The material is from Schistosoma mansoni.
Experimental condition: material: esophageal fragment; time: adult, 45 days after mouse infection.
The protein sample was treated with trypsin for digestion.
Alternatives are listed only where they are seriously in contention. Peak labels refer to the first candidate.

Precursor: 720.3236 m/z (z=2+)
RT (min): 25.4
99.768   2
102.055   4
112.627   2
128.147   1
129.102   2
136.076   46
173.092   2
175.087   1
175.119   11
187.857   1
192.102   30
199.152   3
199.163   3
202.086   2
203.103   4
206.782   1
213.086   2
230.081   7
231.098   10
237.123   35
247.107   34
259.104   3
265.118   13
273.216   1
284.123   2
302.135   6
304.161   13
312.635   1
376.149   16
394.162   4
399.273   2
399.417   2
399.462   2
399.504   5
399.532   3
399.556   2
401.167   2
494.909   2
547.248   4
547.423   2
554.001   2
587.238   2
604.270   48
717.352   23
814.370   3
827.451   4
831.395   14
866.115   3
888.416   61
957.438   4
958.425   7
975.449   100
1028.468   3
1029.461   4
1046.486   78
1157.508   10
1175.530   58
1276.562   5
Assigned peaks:
y9: 975.449
y10: 1046.486
y8: 888.416
y11: 1175.530
y5: 604.270
imm. Y: 136.076
a2: 237.123
b2-H2O: 247.107
y6: 717.352
b3-H2O: 376.149
y7: 831.395
b2: 265.118
y2: 304.161
y1: 175.119
int TE: 231.098
y11-H2O: 1157.508
y9-NH3: 958.425
int TEA: 302.135
b3: 394.162
y4: 547.248
y10-NH3: 1029.461
int TE-CO: 203.103
imm. E: 102.055
y9-H2O: 957.438
y7-NH3: 814.370
y10-H2O: 1028.468
int SGN: 259.104
y5-NH3: 587.238
int TE-H2O: 213.086
int TEA-H2O: 284.123
Proposed sequence: YTEASGNLGNEER, 99%
Modifications: none; Calculated monoisotopic mass: 1438.6325 Da; Error: +0.1 ppm; Intensity explained: 86%; Bond coverage: 10 of 12; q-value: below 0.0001; Order not shown by the fragments: Y1-T2, N10-E11